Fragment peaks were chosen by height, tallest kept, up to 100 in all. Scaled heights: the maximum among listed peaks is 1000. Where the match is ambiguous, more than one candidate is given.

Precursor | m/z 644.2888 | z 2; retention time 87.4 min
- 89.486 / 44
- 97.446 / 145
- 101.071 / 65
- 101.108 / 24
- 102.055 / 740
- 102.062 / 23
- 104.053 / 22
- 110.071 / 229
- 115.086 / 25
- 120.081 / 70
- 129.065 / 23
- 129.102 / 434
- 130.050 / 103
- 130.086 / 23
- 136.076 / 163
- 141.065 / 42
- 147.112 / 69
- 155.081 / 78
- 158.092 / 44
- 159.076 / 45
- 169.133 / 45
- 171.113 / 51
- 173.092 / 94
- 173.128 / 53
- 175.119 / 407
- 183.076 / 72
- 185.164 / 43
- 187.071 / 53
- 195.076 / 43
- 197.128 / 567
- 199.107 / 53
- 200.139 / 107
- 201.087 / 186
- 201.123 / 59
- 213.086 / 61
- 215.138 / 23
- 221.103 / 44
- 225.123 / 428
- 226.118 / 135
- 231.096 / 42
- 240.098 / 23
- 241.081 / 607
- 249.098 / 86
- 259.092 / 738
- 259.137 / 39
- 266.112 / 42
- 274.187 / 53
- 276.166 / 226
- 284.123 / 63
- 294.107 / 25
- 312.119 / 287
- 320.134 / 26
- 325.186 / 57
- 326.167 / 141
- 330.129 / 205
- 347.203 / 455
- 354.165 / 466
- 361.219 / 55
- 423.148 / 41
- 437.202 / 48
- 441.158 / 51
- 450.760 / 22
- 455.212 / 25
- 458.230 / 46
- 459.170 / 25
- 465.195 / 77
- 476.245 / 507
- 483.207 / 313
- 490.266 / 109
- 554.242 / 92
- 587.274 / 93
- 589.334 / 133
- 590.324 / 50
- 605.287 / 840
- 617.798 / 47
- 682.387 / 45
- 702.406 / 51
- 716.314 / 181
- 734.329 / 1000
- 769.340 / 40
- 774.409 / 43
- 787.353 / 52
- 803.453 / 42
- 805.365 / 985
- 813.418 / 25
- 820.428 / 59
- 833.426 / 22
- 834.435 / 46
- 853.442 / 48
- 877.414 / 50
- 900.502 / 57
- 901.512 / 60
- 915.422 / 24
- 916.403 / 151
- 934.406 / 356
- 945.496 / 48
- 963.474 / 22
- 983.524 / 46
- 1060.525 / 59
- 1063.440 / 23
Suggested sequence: [Gln->pyro-Glu]-QLEEAEEEATR
Confidence in the match: confident, 99%
Modified residues: cyclisation to pyroglutamate on the N-terminus; Formula: C52H82N14O24; Monoisotopic mass: 1286.5626 Da; Cleavages seen: 9 of 10; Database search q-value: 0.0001; Protein's organism: Mus musculus
Fragment annotation:
734.329: y6+
805.365: y7+
605.287: y5+
102.055: imm. E
259.092: int EE
241.081: int EE-H2O
197.128: a2+
476.245: y4+
354.165: b3+
347.203: y3+
225.123: b2+
175.119: y1+
934.406: y8+
483.207: b4+
312.119: int EEA-H2O
276.166: y2+
330.129: int EEA
201.087: int EA
716.314: y6-H2O+
916.403: y8-H2O+
326.167: a3+
173.092: int AT
587.274: y5-H2O+
554.242: b5+
155.081: int AT-H2O
465.195: b4-H2O+
183.076: int EA-H2O
101.071: imm. Q
787.353: y7-H2O+
458.230: y4-H2O+
158.092: y1-NH3+
231.096: int EE-CO
259.137: y2-NH3+
455.212: a4+
459.170: int EEAE

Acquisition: Species of origin: Mus musculus. Conditions of this sample: material: whole brain lysate immunoprecipitate; treatment: control IgG IP; extract: gel plug in-gel tryptic digest. The sample was digested using trypsin. Spectra were recorded on Q Exactive Plus using HCD fragmentation.